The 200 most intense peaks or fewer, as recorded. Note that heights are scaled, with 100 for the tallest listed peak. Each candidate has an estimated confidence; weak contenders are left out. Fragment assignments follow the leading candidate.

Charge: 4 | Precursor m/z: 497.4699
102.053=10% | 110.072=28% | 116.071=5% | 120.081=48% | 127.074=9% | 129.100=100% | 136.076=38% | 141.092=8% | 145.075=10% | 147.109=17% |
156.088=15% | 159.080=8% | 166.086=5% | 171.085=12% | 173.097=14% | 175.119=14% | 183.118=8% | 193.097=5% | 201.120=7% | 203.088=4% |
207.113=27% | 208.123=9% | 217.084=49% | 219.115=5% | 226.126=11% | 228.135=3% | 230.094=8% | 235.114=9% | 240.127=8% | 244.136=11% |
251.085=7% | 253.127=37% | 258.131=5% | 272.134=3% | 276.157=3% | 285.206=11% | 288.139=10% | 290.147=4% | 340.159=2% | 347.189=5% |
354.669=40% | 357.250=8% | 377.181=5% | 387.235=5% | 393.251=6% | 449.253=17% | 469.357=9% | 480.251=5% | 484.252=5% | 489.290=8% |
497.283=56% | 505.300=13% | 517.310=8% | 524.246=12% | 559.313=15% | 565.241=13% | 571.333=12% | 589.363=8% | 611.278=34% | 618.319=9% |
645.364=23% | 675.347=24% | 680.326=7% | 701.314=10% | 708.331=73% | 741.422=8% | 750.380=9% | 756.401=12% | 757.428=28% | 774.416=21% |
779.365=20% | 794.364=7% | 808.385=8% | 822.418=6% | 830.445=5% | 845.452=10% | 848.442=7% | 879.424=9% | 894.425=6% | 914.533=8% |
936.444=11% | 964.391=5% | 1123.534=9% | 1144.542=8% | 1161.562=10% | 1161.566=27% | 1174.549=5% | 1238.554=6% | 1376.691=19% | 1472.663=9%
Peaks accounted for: immonium H 110.072, immonium Y 136.076, y2 276.157, y3 347.189, y4 484.252, b10++ 565.241, y11-NH3++ 611.278, y12++ 701.314, y14++ 794.364, y10 1123.534, y11 1238.554, y13 1472.663
Candidate peptides:
1. DGLNDAYDHQAM[Oxidation]GVHAEK, probability 0.70
2. anything else, probability 0.30
Measured neutral mass: 1985.850 Da

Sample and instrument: Proteins were subjected to digestion with trypsin.